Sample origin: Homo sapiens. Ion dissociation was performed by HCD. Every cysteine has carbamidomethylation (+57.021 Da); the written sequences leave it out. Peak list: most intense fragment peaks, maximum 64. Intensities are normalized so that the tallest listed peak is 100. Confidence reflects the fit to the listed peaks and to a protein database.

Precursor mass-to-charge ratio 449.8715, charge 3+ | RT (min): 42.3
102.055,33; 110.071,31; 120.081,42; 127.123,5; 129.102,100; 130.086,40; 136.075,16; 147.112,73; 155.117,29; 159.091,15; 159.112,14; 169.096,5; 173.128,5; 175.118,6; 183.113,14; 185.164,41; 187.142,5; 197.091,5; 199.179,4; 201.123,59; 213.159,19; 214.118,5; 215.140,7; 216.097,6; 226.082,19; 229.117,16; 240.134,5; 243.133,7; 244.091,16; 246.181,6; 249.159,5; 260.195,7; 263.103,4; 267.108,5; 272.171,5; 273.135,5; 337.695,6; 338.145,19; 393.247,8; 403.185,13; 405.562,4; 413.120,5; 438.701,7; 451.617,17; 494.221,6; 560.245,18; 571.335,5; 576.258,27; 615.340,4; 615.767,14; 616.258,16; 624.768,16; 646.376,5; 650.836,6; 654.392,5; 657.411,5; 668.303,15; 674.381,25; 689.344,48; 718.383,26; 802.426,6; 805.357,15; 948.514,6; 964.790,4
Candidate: VENEAHCDFVK
Posterior probability: 0.99
Modifications: only the fixed ones
Error: +0.1 ppm
Intensity explained: 53%
From protein: Septin-6 (SEPTIN6, Q14141)
Organism: Homo sapiens
Neutral mass: 1346.593 Da
Residues the ladder does not order: N3-E4, C7-D8
Interpreted peaks: 147.112 -> y1 +K | 246.181 -> y2 +V | 393.247 -> y3 +F | 668.303 -> y5 +CD | 805.357 -> y6 +H | 403.185 -> y6^2 | 438.701 -> y7^2 +A | 560.245 -> y9^2 +NE | 624.768 -> y10^2 +E | 229.117 -> b2 +VE | 129.102 -> y1-H2O | 130.086 -> y1-NH3 | 494.221 -> y8-H2O^2 | 615.767 -> y10-H2O^2 | 616.258 -> y10-NH3^2 | 201.123 -> a2 | 338.145 -> int EAH | 413.120 -> int HCD | 102.055 -> imm. E | 110.071 -> imm. H | 120.081 -> imm. F